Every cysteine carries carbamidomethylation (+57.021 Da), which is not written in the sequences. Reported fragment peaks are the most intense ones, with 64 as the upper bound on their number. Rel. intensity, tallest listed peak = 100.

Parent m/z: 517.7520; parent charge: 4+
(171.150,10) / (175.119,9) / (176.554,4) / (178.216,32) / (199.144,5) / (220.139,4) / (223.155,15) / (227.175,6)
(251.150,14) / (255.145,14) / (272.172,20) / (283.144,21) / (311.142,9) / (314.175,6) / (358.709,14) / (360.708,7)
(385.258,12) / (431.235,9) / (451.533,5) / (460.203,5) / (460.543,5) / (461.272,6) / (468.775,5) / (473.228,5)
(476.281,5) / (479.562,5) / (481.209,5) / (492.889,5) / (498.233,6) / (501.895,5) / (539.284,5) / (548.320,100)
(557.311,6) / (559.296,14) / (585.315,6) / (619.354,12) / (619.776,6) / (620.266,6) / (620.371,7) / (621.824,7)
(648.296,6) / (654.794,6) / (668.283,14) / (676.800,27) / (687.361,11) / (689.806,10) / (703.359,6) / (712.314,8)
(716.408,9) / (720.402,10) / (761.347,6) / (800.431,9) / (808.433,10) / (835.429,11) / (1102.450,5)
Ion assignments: 548.320 -> y4; 676.800 -> b10++; 272.172 -> y2; 223.155 -> a2; 251.150 -> b2; 255.145 -> y2-NH3; 358.709 -> y6++; 668.283 -> b10-NH3++; 619.354 -> y5; 385.258 -> y3; 716.408 -> y6; 175.119 -> y1; 619.776 -> b9++; 451.533 -> b10+++; 481.209 -> b4
ID: HLDDDEDRK[GG]NPAYIPR (99%)
Modified residues: a diglycine remnant of ubiquitin on K9
Monoisotopic mass: 2066.9770 Da
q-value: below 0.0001
Taxon: Homo sapiens
Neutral mass: 2066.979 Da
Residues whose order the peaks leave open: H1-L2, D5-K9

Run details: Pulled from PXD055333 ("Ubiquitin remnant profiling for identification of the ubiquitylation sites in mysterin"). Species sampled: Homo sapiens. Sample conditions: strain: HEK293T; material: cells; genotype: mysterin RING finger and RZ finger mutant (H4014N/H4509A) overexpression; extract: K-ε-GG ubiquitin remnant peptide enrichment. Protease: trypsin. The measurements used Orbitrap Fusion Lumos as the mass spectrometer and HCD for fragmentation.